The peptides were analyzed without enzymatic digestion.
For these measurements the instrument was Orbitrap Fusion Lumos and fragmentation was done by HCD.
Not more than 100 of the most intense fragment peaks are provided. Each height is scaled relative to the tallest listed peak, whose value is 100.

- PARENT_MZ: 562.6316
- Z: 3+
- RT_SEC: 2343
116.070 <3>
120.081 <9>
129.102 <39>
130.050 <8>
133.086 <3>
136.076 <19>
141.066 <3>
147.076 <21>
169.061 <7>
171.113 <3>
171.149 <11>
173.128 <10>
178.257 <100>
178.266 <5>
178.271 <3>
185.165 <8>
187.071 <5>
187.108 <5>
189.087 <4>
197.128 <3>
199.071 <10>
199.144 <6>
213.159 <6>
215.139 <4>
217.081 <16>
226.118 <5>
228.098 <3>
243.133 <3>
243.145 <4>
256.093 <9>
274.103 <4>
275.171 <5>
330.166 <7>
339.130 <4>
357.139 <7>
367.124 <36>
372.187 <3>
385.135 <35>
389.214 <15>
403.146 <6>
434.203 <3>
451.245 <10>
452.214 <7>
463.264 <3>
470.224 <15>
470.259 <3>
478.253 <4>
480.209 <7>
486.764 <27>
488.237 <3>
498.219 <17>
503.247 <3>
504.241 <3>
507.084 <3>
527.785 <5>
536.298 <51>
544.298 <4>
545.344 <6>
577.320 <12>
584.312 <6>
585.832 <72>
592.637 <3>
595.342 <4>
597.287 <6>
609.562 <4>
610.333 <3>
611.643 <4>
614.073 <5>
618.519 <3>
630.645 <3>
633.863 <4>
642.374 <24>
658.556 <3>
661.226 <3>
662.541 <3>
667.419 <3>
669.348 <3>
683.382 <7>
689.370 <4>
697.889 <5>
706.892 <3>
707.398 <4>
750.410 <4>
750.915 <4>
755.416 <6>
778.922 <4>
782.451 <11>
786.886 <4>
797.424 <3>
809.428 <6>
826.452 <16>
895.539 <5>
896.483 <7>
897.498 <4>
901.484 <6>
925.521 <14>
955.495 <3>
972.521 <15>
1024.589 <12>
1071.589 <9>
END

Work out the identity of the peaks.
y1-NH3 130.050, y1 147.076, b2-H2O 169.061, int. VA 171.113, int. VV-CO 171.149, int. IV-CO 185.165, b2 187.071, int. SE-CO 189.087, int. SE-H2O 199.071, int. VV 199.144, int. IV 213.159, int. EI-CO 215.139, int. SE 217.081, int. EI 243.133, int. NK 243.145, b3-H2O 256.093, b3 274.103, y2 275.171, int. SEI 330.166, y3-NH3 372.187, b4-H2O 385.135, y3 389.214, b4 403.146, y8^2 451.245, y9-NH3^2 478.253, y9^2 486.764, b5-H2O 498.219, y4 504.241, y10-NH3^2 527.785, y10^2 536.298, y11-NH3^2 577.320, y11^2 585.832, b6-H2O 597.287, y12-NH3^2 633.863, y12^2 642.374, y13-H2O^2 697.889, y13^2 706.892, y13^2 M+1 707.398, y14^2 750.410, y14^2 M+1 750.915, y15^2 778.922, y7-H2O 826.452, y8 901.484, y9-NH3 955.495, y9 972.521, y10 1071.589

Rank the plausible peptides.
#1 EGSEIVVAGRIADNKQ 0.99

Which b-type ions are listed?
b2, b3 and b4.

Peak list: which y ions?
y1, y2, y3, y4, y8, y9, y10, y11, y12, y13, y14 and y15.

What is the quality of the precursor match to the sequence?
The mass error is -0.9 ppm, as the calculated m/z is 562.6321.